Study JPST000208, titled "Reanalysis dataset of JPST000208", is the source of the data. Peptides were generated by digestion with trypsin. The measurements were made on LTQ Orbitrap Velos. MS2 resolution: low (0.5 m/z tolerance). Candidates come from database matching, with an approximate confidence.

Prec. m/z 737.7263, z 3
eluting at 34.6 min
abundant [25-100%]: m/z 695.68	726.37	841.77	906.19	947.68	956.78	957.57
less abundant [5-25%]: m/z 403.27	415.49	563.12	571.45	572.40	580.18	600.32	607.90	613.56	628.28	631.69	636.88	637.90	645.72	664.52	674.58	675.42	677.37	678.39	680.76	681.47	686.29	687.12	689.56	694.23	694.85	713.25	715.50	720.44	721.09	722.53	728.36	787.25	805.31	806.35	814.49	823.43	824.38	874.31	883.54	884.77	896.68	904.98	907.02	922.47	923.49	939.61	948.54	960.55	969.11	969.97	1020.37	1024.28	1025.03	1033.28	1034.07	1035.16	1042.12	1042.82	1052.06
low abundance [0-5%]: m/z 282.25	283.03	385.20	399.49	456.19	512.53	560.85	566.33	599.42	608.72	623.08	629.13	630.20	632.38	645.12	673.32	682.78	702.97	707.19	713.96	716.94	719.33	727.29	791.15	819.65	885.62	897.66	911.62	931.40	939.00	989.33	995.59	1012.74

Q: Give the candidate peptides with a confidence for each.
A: {"GNKTETRFNQLVEQYKQK": "99%"}

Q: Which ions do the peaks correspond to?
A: {"y(3)": 403.27, "b(11)(2+)": 645.72, "y(11)(2+)": 713.25, "y(6) or b(14)(2+)": 823.43, "y(13)(2+)": 841.77, "b(15)(2+)": 904.98, "y(14)(2+)": 906.19, "y(7)": 922.47, "y(7)+i": 923.49, "y(15)-18(2+)": 947.68, "y(15)(2+)": 956.78, "b(16)(2+)": 969.11, "b(17)-18(2+)": 1024.28, "b(17)(2+)": 1033.28}

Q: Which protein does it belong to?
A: RNA-binding protein 28 (RBM28, Q9NW13), residues 723 to 740.

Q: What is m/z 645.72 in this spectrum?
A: It is b(11)(2+) at m/z 645.72: the first 11 residues (GNKTETRFNQL), charge 2+.